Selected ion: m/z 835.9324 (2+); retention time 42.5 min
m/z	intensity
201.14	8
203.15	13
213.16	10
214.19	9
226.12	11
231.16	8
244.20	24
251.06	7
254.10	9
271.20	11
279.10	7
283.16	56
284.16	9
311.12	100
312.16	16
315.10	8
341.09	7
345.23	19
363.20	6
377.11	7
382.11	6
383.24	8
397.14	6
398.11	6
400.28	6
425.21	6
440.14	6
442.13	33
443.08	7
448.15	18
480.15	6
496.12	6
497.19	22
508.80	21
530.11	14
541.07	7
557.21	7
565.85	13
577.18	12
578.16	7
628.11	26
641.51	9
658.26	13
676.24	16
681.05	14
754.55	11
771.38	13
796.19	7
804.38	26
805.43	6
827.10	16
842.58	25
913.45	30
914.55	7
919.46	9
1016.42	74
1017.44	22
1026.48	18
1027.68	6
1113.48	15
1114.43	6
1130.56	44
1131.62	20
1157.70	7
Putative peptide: QAAENMLAAIQGQTPK
Confidence: tentative
Next best: QAAENMIAAIQGQTPK (tentative)
Leucine and isoleucine cannot be told apart here.
Observed mass: 1669.850 Da
Labelled peaks, assuming the first:
y9 913.45
b6-NH3 628.11
y8 842.58
y2 244.20
b5-NH3 497.19
y3 345.23
y10 1026.48
prec-H2O 2+ 827.10
y5 530.11
y6 658.26
y7 771.38
b3 271.20
y2-H2O 226.12
b3-NH3 254.10
b4-NH3 383.24
y11 1157.70
y9 isotope 914.55
b5-H2O 496.12
b4-H2O 382.11
y10 isotope 1027.68
b4 400.28

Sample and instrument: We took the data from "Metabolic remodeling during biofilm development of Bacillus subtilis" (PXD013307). Taxonomy: Bacillus subtilis subsp. subtilis NCIB 3610 = ATCC 6051 = DSM 10. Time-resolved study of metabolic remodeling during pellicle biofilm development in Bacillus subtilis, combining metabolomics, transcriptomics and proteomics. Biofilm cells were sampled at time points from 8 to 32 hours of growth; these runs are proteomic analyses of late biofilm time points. Sample conditions: strain: NCIB 3610; material: pellicle biofilm cells; time: 28 h. Proteolytic enzyme: trypsin. Fragmentation mode: HCD. Fragments were measured at unit resolution, so match them within 0.5 m/z.